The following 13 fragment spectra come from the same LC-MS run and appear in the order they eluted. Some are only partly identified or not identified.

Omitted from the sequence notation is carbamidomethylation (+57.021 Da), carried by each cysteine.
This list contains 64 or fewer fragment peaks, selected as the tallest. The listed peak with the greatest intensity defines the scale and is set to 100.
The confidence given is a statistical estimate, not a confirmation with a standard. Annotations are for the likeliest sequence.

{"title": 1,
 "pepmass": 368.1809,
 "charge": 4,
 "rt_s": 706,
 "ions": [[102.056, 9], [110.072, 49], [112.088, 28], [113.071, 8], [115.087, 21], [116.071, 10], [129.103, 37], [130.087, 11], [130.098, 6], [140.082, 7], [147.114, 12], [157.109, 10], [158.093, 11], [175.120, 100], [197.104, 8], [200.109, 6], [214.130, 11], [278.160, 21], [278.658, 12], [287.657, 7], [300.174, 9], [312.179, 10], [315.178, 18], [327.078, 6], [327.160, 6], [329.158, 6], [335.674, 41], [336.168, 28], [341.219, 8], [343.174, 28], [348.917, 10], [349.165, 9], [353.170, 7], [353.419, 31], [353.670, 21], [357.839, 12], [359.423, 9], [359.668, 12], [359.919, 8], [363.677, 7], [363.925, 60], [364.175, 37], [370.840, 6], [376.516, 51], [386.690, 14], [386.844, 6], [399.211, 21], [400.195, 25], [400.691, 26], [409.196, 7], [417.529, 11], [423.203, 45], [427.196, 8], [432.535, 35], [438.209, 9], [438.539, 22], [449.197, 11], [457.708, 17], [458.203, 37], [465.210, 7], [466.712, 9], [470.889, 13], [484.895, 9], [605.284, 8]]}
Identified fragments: y1 (175.120), y2 (312.179), y3 (399.211), y3++ (200.109), y4++ (278.160), y5++ (335.674), y7++ (457.708), y9+++ (376.516), y11+++ (438.539), y11++++ (329.158), b2 (214.130), b3 (343.174), b4 (400.195), b6++ (336.168), b7++ (400.691), b8++ (458.203), b9+++ (357.839), b10+++ (386.844), b11+++ (432.535), y1-H2O (157.109), y1-NH3 (158.093), b2-NH3 (197.104), b6-H2O++ (327.160), b8-H2O++ (449.197), a3 (315.178), parent-H2O++++ (363.677), parent-NH3++++ (363.925), imm. E (102.056), imm. H (110.072), imm. R-NH3 (112.088), parent-NH3++++ iso1 (364.175)
Peptide candidates:
1. RGEGRDEDRSHR - 0.99

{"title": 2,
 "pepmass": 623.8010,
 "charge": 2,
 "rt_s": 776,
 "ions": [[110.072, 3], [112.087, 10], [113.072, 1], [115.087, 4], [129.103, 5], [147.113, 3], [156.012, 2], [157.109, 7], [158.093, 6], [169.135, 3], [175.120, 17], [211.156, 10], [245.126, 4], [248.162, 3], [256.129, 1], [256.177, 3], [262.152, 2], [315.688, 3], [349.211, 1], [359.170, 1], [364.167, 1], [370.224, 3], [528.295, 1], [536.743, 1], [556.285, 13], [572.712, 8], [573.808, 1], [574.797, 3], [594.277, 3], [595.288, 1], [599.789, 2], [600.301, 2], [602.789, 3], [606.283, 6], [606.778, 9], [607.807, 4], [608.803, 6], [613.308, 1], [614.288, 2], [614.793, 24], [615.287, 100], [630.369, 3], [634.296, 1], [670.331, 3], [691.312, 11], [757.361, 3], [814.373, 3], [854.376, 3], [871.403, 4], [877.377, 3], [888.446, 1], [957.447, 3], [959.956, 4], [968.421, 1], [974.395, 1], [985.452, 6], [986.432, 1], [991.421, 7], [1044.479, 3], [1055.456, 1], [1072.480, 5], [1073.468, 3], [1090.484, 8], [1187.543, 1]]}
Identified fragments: y1 (175.120), y2 (262.152), y7 (634.296), y8 (691.312), y10 (877.377), y11 (991.421), y12 (1090.484), b2 (256.177), b3 (370.224), b5 (556.285), b6 (613.308), b7 (670.331), b8 (757.361), b10 (871.403), b11 (985.452), b12 (1072.480), b12++ (536.743), y1-H2O (157.109), y1-NH3 (158.093), y2-NH3 (245.126), y3-NH3 (359.170), y11-NH3 (974.395), y12-NH3 (1073.468), b10-NH3 (854.376), b11-NH3 (968.421), b12-NH3 (1055.456), a11 (957.447), a12 (1044.479), parent-H2O++ (614.793), parent-NH3++ (615.287), imm. R-NH3 (112.087)
Peptide candidates:
1. RVNGEGGSGGNSR - 0.99

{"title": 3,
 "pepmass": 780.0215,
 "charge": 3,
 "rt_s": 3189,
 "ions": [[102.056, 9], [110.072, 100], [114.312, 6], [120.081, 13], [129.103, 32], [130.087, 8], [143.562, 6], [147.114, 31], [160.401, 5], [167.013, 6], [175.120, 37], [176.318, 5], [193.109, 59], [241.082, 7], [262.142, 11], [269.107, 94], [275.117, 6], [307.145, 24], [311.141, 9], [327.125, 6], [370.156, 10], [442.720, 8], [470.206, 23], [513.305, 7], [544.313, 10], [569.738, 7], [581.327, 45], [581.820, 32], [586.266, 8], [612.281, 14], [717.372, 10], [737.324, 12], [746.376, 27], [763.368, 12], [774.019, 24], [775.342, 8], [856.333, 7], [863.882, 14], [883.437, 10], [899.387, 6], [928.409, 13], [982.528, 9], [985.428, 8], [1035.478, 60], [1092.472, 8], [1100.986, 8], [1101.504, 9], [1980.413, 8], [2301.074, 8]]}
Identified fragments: y1 (147.114), y2 (262.142), y6 (746.376), y7 (883.437), y15++ (863.882), y16++ (928.409), y18++ (1035.478), y19++ (1100.986), b2 (269.107), b3 (370.156), b5 (612.281), y1-H2O (129.103), y1-NH3 (130.087), y19-NH3++ (1092.472), parent-H2O+++ (774.019), imm. E (102.056), imm. H (110.072)
Peptide candidates:
1. HMTLEGEEENGEVHQAREDK - 0.90

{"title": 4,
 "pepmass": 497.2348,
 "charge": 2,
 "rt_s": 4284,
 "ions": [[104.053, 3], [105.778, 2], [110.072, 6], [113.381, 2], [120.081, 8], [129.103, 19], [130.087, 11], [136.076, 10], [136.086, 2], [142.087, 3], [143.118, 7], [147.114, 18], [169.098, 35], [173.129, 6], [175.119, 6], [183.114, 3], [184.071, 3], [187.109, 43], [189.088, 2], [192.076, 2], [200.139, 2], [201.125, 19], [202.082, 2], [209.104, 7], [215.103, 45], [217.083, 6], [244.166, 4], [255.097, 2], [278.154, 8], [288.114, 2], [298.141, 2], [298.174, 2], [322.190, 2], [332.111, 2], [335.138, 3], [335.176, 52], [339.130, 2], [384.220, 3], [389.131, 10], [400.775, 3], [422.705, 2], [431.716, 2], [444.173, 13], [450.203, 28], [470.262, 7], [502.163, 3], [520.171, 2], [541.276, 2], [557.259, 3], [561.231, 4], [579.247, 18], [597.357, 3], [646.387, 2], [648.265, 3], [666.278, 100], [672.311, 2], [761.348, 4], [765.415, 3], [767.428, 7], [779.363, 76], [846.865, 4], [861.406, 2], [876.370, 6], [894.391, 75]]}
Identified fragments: y1 (147.114), y2 (278.154), y3 (335.176), y4 (450.203), y5 (579.247), y6 (666.278), y7 (779.363), y8 (894.391), b2 (215.103), y1-H2O (129.103), y1-NH3 (130.087), y5-H2O (561.231), y6-H2O (648.265), y7-H2O (761.348), a2 (187.109), internal-IS-CO (173.129), internal-IS-H2O (183.114), internal-SE-CO (189.088), internal-IS (201.125), internal-SE (217.083), internal-SED (332.111), internal-SEDG (389.131), imm. M (104.053)
Peptide candidates:
1. VDISEDGMK - 0.99

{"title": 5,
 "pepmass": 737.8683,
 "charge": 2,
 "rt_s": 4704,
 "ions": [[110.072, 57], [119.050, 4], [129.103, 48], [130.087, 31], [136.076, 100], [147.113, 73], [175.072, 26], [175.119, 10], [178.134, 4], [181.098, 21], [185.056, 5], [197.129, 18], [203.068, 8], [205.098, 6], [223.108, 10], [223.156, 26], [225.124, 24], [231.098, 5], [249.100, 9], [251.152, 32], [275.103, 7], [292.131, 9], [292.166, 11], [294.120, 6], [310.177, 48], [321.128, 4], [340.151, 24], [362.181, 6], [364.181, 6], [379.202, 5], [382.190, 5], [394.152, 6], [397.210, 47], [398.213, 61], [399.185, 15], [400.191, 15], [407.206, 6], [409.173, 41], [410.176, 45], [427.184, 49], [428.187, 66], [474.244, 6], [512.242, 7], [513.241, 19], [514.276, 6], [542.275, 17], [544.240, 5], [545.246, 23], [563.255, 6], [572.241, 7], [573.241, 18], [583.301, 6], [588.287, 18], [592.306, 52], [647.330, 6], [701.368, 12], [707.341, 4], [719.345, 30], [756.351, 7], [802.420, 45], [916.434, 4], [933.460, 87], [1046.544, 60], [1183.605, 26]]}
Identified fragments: y1 (175.119), y4 (474.244), y5 (588.287), y6 (701.368), y7 (802.420), y8 (933.460), y9 (1046.544), y10 (1183.605), y10++ (592.306), b2 (292.131), b4 (542.275), y8-NH3 (916.434), y10-H2O++ (583.301), y11-H2O++ (647.330), b2-NH3 (275.103), b6-H2O (756.351), a4 (514.276), internal-HLM (382.190), imm. H (110.072), imm. Y (136.076)
Peptide candidates:
1. YQHLMTINANNR - 0.99

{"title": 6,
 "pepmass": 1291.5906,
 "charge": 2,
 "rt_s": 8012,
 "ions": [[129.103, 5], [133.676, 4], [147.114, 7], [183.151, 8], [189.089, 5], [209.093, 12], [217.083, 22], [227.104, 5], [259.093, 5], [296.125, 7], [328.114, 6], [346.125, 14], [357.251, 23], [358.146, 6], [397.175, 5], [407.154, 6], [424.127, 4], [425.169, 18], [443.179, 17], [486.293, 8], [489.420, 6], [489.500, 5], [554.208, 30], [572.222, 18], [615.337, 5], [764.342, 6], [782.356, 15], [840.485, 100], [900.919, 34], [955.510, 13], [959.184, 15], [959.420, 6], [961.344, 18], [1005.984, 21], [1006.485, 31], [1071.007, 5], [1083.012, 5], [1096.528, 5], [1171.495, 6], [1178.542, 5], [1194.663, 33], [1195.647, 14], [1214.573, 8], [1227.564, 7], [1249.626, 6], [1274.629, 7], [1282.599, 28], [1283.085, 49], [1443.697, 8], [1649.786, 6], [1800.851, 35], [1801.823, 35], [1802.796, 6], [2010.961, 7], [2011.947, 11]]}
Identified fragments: y1 (147.114), y3 (357.251), y4 (486.293), y5 (615.337), y7 (840.485), y8 (955.510), y12 (1443.697), y15++ (900.919), y17 (2010.961), y17++ (1005.984), y20++ (1178.542), b2 (227.104), b4 (443.179), b5 (572.222), b7 (782.356), y1-H2O (129.103), b2-H2O (209.093), b3-H2O (296.125), b4-H2O (425.169), b5-H2O (554.208), b7-H2O (764.342), parent-H2O++ (1282.599), parent-NH3++ (1283.085), internal-SE-CO (189.089), internal-SE (217.083), internal-EE (259.093), internal-SEE-H2O (328.114), internal-SEE (346.125), internal-PME (358.146), y17++ iso1 (1006.485), y17 iso1 (2011.947)
Peptide candidates:
1. EPSEEPLPMETEEEDPKEEPIK - 0.99

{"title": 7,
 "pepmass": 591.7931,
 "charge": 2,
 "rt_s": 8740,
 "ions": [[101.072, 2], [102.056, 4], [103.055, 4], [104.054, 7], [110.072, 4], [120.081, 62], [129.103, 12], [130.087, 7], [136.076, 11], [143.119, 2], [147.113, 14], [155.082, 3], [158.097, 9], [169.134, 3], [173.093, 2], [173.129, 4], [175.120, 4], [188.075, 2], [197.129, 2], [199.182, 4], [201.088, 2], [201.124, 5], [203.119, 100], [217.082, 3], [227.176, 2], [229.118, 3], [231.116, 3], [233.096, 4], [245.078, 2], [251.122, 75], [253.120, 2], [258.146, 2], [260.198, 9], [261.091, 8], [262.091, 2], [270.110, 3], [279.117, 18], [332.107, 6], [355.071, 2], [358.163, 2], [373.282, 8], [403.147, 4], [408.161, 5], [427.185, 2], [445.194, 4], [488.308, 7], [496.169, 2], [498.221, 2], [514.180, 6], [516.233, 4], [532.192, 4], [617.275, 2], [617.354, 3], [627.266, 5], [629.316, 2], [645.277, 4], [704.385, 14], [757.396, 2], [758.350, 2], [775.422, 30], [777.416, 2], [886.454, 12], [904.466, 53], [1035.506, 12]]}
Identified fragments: y1 (147.113), y2 (260.198), y3 (373.282), y4 (488.308), y5 (617.354), y6 (704.385), y7 (775.422), y8 (904.466), y9 (1035.506), b2 (279.117), b3 (408.161), y1-H2O (129.103), y1-NH3 (130.087), y8-H2O (886.454), a2 (251.122), internal-Q[Deamidated]A-CO (173.093), internal-LL-CO (199.182), internal-Q[Deamidated]A (201.088), internal-DL-CO (201.124), internal-SE (217.082), internal-LL (227.176), internal-DL (229.118), internal-MQ[Deamidated]-CO (233.096), internal-ED (245.078), internal-MQ[Deamidated] (261.091), internal-EDL (358.163), internal-ASED (403.147), internal-SEDL (445.194), imm. E (102.056), imm. M (104.054), imm. F (120.081)
Peptide candidates:
1. FMQ[Deamidated]ASEDLLK - 0.99

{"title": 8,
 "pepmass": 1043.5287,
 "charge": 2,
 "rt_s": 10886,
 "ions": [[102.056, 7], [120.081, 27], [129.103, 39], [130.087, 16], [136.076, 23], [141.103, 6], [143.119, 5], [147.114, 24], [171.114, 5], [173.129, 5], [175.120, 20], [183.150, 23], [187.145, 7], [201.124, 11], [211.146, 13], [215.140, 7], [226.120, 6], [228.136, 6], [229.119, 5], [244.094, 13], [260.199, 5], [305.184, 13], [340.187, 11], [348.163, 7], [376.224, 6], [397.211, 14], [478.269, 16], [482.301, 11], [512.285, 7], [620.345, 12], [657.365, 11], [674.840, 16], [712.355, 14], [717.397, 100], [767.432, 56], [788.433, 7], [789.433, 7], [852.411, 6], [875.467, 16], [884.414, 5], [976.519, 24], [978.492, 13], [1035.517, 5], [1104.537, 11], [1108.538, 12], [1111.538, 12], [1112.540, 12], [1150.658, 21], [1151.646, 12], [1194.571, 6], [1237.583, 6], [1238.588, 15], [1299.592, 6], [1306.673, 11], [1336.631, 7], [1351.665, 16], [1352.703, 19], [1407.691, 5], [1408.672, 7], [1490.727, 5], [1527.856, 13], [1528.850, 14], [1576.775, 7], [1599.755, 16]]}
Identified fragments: y1 (147.114), y3 (305.184), y4 (376.224), y6 (620.345), y7 (717.397), y8 (788.433), y9 (875.467), y10 (976.519), y16 (1576.775), b2 (211.146), b3 (340.187), b4 (397.211), b7 (712.355), y1-H2O (129.103), y1-NH3 (130.087), y2-NH3 (201.124), b12-NH3 (1194.571), b14-H2O (1351.665), a2 (183.150), internal-GL-CO (143.119), internal-GL (171.114), internal-IT-CO (187.145), internal-IT (215.140), internal-NI (228.136), imm. E (102.056), imm. F (120.081), y8 iso1 (789.433)
Peptide candidates:
1. PLEGLSN[Deamidated]GNNITSAPPFASAK - 0.98

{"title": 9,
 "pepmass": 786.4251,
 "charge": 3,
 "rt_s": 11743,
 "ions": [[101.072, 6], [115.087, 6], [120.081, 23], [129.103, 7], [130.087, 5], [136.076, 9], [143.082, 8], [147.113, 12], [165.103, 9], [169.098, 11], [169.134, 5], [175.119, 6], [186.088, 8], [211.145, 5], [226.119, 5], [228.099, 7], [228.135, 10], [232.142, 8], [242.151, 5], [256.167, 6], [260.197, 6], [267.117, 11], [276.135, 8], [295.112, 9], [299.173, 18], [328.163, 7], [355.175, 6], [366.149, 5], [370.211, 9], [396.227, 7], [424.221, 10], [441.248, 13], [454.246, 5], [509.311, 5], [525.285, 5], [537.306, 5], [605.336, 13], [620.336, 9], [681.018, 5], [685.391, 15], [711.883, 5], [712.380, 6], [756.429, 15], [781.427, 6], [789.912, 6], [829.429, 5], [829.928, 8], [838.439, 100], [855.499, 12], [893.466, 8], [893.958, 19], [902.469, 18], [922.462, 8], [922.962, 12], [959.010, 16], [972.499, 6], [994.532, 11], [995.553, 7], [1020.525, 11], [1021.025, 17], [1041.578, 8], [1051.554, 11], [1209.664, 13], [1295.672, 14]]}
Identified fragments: y1 (147.113), y2 (260.197), y10++ (525.285), y14++ (789.912), y15++ (838.439), y16++ (902.469), y17++ (959.010), y18++ (994.532), y19++ (1051.554), b2 (143.082), b3 (256.167), b4 (370.211), b5 (441.248), b13++ (711.883), y1-H2O (129.103), y1-NH3 (130.087), y15-H2O++ (829.429), y15-NH3++ (829.928), y16-H2O++ (893.466), y16-NH3++ (893.958), b5-NH3 (424.221), b6-NH3 (537.306), a2 (115.087), internal-NA (186.088), internal-QP (226.119), internal-LN (228.135), internal-LQ (242.151), internal-ALN (299.173), imm. Q (101.072), imm. F (120.081), b13++ iso1 (712.380)
Peptide candidates:
1. AALNALQPPEFRNESSLASTLK - 0.99

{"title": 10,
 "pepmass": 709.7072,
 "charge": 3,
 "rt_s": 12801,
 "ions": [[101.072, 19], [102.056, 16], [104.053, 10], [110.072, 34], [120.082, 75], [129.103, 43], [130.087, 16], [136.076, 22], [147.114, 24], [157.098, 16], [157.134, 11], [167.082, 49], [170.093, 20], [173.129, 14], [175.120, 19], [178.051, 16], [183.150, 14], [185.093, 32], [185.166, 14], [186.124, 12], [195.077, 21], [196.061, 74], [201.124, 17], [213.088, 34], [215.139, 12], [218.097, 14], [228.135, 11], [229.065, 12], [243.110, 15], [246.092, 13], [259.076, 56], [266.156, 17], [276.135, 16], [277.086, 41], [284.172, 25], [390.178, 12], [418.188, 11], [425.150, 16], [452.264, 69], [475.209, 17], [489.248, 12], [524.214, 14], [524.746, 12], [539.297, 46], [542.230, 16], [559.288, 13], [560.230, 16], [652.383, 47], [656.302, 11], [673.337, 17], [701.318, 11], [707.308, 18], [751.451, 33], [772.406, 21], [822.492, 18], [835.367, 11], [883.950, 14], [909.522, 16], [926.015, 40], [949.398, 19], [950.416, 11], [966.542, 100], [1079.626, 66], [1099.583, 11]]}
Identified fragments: y1 (147.114), y2 (284.172), y4 (452.264), y5 (539.297), y6 (652.383), y7 (751.451), y8 (822.492), y9 (909.522), y10 (966.542), y11 (1079.626), y18++ (926.015), b2 (277.086), b6 (707.308), b7 (835.367), y1-H2O (129.103), y1-NH3 (130.087), b2-CH4SO (213.088), b2-H2O (259.076), b5-H2O (542.230), a1 (102.056), internal-PS-CO (157.098), internal-PS-H2O (167.082), internal-LS-CO (173.129), internal-PS (185.093), internal-LS (201.124), internal-QN (243.110), internal-FQ (276.135), internal-FQN (390.178), internal-VFQN (489.248), internal-PSVFQ (559.288), internal-PSVFQN (673.337), imm. Q (101.072), imm. M (104.053), imm. H (110.072), imm. F (120.082)
Peptide candidates:
1. EM[Oxidation]PSVFQNVLGSAVLSPAHK - 0.99

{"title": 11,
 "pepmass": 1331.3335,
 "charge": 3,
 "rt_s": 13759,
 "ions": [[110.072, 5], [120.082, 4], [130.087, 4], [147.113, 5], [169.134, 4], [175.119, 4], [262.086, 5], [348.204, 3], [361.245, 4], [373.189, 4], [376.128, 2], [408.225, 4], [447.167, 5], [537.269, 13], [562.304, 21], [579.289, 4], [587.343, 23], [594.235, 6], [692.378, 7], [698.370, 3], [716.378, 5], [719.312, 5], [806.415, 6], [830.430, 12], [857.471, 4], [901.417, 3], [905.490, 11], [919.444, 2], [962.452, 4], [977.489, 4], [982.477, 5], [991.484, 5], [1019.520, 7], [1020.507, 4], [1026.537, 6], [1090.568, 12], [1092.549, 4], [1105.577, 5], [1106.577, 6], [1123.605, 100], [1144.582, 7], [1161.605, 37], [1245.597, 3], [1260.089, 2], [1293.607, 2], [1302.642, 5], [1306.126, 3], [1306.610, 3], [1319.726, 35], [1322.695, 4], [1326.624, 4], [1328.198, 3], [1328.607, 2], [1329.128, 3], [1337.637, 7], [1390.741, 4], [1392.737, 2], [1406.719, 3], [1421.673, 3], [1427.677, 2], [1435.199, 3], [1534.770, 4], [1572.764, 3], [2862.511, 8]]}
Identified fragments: y1 (147.113), y3 (361.245), y5 (587.343), y6 (716.378), y7 (830.430), y10 (1123.605), y10++ (562.304), y12 (1319.726), b3 (348.204), b6 (579.289), b7 (692.378), b8 (806.415), b9 (905.490), b10 (1019.520), b11 (1090.568), b12 (1161.605), b27++ (1435.199), y1-NH3 (130.087), y6-H2O (698.370), y10-NH3 (1106.577), b11-NH3++ (537.269), b12-NH3 (1144.582), b25-NH3++ (1328.607), b30-H2O++ (1572.764), internal-PFQ (373.189), internal-PPVN (408.225), imm. H (110.072), imm. F (120.082)
Peptide candidates:
1. PLHSSGINVNAAPFQSM[Oxidation]QTVFNMNAPVPPVNEPETLK - 0.50
2. PLHSSGINVNAAPFQSMQTVFNM[Oxidation]NAPVPPVNEPETLK - 0.40

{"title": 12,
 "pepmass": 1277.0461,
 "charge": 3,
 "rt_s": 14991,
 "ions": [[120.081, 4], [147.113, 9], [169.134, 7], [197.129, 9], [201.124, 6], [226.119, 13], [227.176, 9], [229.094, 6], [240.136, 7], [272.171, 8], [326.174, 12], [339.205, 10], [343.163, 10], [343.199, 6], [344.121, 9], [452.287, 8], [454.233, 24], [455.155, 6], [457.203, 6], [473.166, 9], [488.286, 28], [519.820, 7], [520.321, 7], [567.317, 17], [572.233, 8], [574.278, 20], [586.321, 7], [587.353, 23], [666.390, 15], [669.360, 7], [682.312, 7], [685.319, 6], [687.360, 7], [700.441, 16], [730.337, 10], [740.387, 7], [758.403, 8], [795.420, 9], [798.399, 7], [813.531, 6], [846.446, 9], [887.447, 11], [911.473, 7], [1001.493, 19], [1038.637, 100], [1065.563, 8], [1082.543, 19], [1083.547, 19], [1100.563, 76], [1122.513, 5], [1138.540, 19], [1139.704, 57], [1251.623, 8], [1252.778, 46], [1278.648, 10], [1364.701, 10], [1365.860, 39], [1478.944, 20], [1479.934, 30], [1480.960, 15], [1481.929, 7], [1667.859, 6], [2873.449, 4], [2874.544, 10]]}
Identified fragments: y1 (147.113), y4 (488.286), y5 (587.353), y6 (700.441), y7 (813.531), y9 (1038.637), y9++ (519.820), y11 (1252.778), y12 (1365.860), y13 (1478.944), b2 (201.124), b7 (586.321), b8 (687.360), b9 (758.403), b10 (887.447), b11 (1001.493), b12 (1100.563), b3-H2O (240.136), b8-H2O (669.360), b9-H2O (740.387), b12-H2O (1082.543), b12-NH3 (1083.547), internal-VP-CO (169.134), internal-VP (197.129), internal-PQ (226.119), internal-II (227.176), internal-NN (229.094), internal-PVE (326.174), internal-PQI (339.205), internal-ENV (343.163), internal-NND (344.121), internal-PQIL (452.287), internal-PVEQ (454.233), internal-VENN (457.203), internal-ENND (473.166), internal-PVEQI (567.317), y9++ iso1 (520.321)
Peptide candidates:
1. VTGISGATAENVPVEQIVENNDIIILTPQILVNNLK - 0.90

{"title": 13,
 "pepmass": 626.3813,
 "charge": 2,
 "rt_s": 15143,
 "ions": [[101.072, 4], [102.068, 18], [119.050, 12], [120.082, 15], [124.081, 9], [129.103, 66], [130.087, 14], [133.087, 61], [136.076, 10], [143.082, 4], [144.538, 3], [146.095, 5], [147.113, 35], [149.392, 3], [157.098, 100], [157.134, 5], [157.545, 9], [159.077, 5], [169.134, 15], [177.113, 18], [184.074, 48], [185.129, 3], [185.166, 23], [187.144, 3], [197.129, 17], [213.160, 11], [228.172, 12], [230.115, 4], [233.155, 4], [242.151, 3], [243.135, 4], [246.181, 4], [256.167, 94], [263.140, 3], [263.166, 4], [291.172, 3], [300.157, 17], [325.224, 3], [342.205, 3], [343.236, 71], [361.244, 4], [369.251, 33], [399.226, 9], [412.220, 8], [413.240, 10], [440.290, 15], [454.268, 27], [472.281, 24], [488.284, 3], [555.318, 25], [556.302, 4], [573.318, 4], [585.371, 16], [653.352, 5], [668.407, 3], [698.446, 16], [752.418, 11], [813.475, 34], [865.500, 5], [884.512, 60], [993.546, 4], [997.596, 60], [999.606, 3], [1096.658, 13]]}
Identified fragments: y1 (147.113), y2 (246.181), y3 (343.236), y4 (472.281), y6 (698.446), y7 (813.475), y8 (884.512), y9 (997.596), y10 (1096.658), y1-H2O (129.103), y1-NH3 (130.087), y2-H2O (228.172), y3-H2O (325.224), y4-H2O (454.268), internal-LAD (300.157), internal-DLL (342.205), internal-VLAD (399.226), internal-LADL (413.240)
Peptide candidates:
1. [Acetyl]-LVLADLLEPVK - 0.90

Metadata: Sample source (organism): Homo sapiens. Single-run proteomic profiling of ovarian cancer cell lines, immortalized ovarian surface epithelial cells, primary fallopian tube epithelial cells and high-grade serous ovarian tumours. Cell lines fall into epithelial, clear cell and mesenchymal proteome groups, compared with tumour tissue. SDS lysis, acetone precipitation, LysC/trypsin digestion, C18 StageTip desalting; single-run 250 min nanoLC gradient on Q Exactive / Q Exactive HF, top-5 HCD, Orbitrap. Sample conditions: material: cell line; strain: A2780. Enzymatic digestion was performed using trypsin. The fragments were produced by HCD.